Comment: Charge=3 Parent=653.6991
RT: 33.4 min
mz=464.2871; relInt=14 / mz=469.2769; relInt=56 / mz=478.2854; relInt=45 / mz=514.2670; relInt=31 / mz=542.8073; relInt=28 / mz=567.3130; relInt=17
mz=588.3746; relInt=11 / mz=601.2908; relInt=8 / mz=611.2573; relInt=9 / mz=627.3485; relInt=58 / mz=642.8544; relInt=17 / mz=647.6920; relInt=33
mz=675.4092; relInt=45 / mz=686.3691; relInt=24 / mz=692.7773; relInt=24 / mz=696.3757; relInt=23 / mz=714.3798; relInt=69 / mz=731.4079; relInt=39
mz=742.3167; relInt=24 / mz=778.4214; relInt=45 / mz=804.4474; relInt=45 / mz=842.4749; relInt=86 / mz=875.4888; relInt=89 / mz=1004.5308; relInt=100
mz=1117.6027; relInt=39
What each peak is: y6 = 588.3746 | y7 +S = 675.4092 | y8 +E = 804.4474 | y9 +A = 875.4888 | y10 +E = 1004.5308 | y11 +L = 1117.6027 | b4 = 514.2670 | b5 +I = 627.3485 | b6 +S = 714.3798 | b7 +K = 842.4749 | b8^2+ +L = 478.2854 | b9^2+ +E = 542.8073 | b11^2+ +AE = 642.8544 | b12^2+ +S = 686.3691 | b14^2+ +LA = 778.4214 | b6-H2O = 696.3757 | b8-H2O^2+ = 469.2769 | precursor-H2O^3+ = 647.6920
Candidate peptides:
- LRDEISKLEAESLAVSAK 99%
Formula: C84H147N23O30
Theoretical neutral mass: 1958.0684 Da
Error: +3.6 ppm
Share of listed intensity explained: 86%
Bond coverage: 10 of 17
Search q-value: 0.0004
Residues whose order the peaks leave open: L1-E4, L13-A14, V15-K18

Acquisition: The origin of the sample is Arabidopsis thaliana. Digestion was done with trypsin. Which instrument? Q Exactive.